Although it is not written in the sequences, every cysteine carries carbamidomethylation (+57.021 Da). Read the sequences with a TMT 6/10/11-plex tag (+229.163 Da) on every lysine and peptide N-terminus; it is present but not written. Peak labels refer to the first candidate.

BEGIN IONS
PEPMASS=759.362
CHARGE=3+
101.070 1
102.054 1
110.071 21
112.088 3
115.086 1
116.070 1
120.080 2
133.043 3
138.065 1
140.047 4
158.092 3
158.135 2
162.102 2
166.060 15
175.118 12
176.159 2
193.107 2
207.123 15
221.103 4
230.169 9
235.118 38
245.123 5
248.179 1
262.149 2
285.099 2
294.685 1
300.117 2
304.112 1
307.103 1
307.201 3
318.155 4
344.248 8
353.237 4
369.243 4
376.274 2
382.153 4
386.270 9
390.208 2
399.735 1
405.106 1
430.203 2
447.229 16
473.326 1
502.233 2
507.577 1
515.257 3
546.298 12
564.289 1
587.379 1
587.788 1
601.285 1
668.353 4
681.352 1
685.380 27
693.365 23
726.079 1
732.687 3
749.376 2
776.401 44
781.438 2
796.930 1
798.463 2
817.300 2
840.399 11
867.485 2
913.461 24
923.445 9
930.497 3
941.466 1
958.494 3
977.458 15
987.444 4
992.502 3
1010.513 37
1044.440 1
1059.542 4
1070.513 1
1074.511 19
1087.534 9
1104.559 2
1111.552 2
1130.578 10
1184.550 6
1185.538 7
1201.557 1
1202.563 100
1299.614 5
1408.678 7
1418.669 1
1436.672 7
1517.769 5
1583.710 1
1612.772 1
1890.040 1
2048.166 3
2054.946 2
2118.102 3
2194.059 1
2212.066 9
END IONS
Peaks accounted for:
102.054 Imm-E
110.071 Imm-H
112.088 Imm-R-NH3
120.080 Imm-F
133.043 Imm-C(cam)
158.092 y1-NH3
175.118 y1
207.123 internal PH-CO
230.169 cleaved tag
235.118 internal PH
245.123 y2-NH3
262.149 y2
285.099 internal HM[Oxidation]
300.117 internal PSD
382.153 internal PHM[Oxidation]
386.270 b1
390.208 y4
399.735 b5²⁺
405.106 internal CED
430.203 y5-NH3
447.229 y5
546.298 y6
668.353 b4-NH3
685.380 b4
693.365 y7
776.401 y8-CH4SO
781.438 b5-NH3
798.463 b5
840.399 y8
913.461 y9-CH4SO
930.497 a6
941.466 b6-NH3
958.494 b6
977.458 y9
1010.513 y10-CH4SO
1059.542 a7
1070.513 b7-NH3
1074.511 y10
1087.534 b7
1184.550 b8-H2O
1185.538 b8-NH3
1202.563 b8
1299.614 b9
1408.678 a10
1418.669 b10-H2O
1436.672 b10
1583.710 b11
Best candidate: RPSDICEDPHM[Oxidation]FVGGASR
Match probability: 99%
Mods: oxidation on M11
Elemental formula: C92[13C]4H151N28[15N]O31S2
Theoretical neutral mass: 2275.0677 Da
Share of listed intensity explained: 78%
Bond coverage: 14 of 17
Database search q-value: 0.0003
Protein: Uncharacterized protein (NEMVEDRAFT_v1g243450, A7S7W7)
Position in protein: 46-63
Measured neutral mass: 2275.064 Da
Stretches of unproven order: P2-D4, G15-A16

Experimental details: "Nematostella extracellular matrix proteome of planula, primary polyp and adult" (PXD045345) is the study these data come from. Organism: Nematostella vectensis. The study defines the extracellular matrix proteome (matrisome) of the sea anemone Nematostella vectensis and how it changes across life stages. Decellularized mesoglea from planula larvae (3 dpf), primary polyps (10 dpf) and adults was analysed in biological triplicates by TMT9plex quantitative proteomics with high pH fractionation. The sample: material: decellularized mesoglea (extracellular matrix). Digested with trypsin. MS used: Q Exactive.